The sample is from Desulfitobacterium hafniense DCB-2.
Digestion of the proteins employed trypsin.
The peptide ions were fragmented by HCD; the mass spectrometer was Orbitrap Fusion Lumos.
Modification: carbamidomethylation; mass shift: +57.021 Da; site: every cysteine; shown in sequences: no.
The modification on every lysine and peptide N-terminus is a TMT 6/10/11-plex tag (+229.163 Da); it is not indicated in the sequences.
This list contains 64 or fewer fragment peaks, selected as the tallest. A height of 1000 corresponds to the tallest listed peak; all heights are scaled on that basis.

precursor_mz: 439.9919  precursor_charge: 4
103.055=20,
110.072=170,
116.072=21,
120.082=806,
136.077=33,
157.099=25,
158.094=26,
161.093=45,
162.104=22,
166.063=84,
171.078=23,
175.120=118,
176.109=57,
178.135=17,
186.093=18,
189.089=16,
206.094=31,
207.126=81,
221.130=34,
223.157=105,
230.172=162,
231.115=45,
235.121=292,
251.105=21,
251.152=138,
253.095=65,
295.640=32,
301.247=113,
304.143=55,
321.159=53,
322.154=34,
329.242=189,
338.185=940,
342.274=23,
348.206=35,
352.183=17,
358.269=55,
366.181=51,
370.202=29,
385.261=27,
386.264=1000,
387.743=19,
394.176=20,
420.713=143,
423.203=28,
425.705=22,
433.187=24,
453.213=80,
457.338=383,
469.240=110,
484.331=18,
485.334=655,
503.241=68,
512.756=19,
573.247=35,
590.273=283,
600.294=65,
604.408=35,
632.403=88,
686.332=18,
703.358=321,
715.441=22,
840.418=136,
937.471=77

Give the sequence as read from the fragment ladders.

A neutral mass of 1755.938 Da follows from the precursor at m/z 439.9919 with charge 4+.

Beginning at water plus a proton (19.018), read the y ions from the C-terminus:
y1 175.120: +156.102 = R
y2 338.185: +163.065 = Y
y3 453.213: +115.028 = D
y4 590.273: +137.060 = H
y5 703.358: +113.085 = L/I
y6 840.418: +137.060 = H
y7 937.471: +97.053 = P
Step from the last y ion to MH+: 819.47 = an unread stretch

b-ion ladder, read starting at the N-terminus, from a single proton (1.007):
b1 329.242: +328.235 = V with the terminal +229.16
b2 386.264: +57.022 = G
b3 485.334: +99.070 = V
b4 632.403: +147.069 = F

Joining the ladders at b 632.403 and y 937.471: 188.08 = a gap that could be G + M, or S + T

That gives VGVF[188.08 Da]PHLHDYR; these steps do not settle the rest. L is written for L/I.

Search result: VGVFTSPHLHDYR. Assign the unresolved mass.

188.08: TS, 188.080 by calculation
The whole peptide comes to 1755.926 Da, against 1755.938 measured.

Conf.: 0.99
Matched peaks: 175.120 is y1, 338.185 is y2, 453.213 is y3, 590.273 is y4, 295.640 is y4^2+, 703.358 is y5, 352.183 is y5^2+, 840.418 is y6, 420.713 is y6^2+, 937.471 is y7, 469.240 is y7^2+, 512.756 is y8^2+, 329.242 is b1, 386.264 is b2, 485.334 is b3, 632.403 is b4, 158.094 is y1-NH3, 321.159 is y2-NH3, 573.247 is y4-NH3, 686.332 is y5-NH3, 715.441 is b5-H2O, 301.247 is a1, 358.269 is a2, 457.338 is a3, 604.408 is a4, 157.099 is internal-GV, 161.093 is internal-TS-CO, 171.078 is internal-TS-H2O, 189.089 is internal-TS, 207.126 is internal-PH-CO, 223.157 is internal-HL-CO, 235.121 is internal-PH, 251.152 is internal-HL, 253.095 is internal-HD, 304.143 is internal-SPH-H2O, 322.154 is internal-SPH, 348.206 is internal-PHL, 366.181 is internal-LHD, 423.203 is internal-TSPH, 503.241 is internal-HLHD, 600.294 is internal-PHLHD, 110.072 is Imm-H, 120.082 is Imm-F, 136.077 is Imm-Y, 230.172 is tag ion